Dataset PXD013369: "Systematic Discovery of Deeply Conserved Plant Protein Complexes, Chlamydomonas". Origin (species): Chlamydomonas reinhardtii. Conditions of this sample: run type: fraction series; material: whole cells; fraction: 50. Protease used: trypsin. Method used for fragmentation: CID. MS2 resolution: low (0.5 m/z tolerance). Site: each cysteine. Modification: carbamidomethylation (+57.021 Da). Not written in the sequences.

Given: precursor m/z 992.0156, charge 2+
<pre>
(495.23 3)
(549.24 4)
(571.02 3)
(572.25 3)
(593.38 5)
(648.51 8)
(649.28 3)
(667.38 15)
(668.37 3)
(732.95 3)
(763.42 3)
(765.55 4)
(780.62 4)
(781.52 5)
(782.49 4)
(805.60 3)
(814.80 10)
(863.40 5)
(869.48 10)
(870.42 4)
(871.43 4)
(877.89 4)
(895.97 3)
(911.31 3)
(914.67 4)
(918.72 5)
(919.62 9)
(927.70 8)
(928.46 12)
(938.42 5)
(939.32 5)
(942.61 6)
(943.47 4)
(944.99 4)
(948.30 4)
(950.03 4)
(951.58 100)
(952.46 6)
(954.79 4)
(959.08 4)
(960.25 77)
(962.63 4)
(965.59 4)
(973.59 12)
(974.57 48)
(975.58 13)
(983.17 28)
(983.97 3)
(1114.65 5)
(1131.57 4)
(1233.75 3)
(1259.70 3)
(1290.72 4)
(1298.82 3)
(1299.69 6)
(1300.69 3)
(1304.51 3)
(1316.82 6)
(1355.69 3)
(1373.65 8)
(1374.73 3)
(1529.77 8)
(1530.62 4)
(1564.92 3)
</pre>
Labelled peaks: y4 = 495.23; y6 +TA = 667.38; y7 +D = 782.49; y8 +S = 869.48; y10 +M[Oxidation]D = 1131.57; y11 +K = 1259.70; y12 +N = 1373.65; y14 +GV = 1529.77; y15++ +V = 814.80; y17++ +LI = 928.46; b10 = 1114.65; b12 +SD = 1316.82; y12-H2O = 1355.69; b6-NH3 = 593.38; b12-NH3 = 1299.69; precursor-H2O++ = 983.17; y6 13C = 668.37; y8 13C = 870.42; b12-NH3 13C = 1300.69; y12 13C = 1374.73; y14 13C = 1530.62
Call: QLIVGVNKM[Oxidation]DSDTAGYKK (0.99)
Mods: oxidation on M9
Precursor mass error: +1.2 ppm
Bonds covered: 10 of 17
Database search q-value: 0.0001
Precursor neutral mass: 1982.017 Da
Order taken from the database: G5-V6, M9-D10, T13-A14, G15-K18